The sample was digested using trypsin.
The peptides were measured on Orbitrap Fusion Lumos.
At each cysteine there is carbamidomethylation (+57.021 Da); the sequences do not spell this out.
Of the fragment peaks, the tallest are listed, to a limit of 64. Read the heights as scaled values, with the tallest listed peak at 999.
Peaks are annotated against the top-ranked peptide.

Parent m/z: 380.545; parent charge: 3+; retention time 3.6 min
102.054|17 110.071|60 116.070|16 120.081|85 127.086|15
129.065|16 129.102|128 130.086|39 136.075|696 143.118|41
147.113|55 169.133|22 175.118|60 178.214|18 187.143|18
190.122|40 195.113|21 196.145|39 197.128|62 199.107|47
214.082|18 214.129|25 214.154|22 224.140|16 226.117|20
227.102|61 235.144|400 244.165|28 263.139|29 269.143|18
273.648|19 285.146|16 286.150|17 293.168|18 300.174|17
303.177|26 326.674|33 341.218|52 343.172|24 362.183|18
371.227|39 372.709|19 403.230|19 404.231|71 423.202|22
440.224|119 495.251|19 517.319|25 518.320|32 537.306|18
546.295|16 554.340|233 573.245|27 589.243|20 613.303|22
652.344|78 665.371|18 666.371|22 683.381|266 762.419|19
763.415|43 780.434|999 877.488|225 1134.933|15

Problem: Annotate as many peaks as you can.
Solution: 780.43 -> y7, 136.08 -> imm Y, 235.14 -> a2, 683.38 -> y6, 554.34 -> y5, 877.49 -> y8, 129.10 -> y1-18, 440.22 -> b8-17^2+, 197.13 -> internal VP, 227.10 -> internal PE, 147.11 -> y1, 341.22 -> y3, 199.11 -> internal PE-28, 763.42 -> y7-17, 130.09 -> y1-17, 263.14 -> b2, 244.17 -> y2, 214.13 -> internal GR, 343.17 -> internal EGR, 169.13 -> internal VP-28, 195.11 -> internal PP, 762.42 -> y7-18, 293.17 -> y8^3+, 665.37 -> y6-18, 102.05 -> imm E

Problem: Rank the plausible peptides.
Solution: YVPPEGRPPK
Match probability: 99%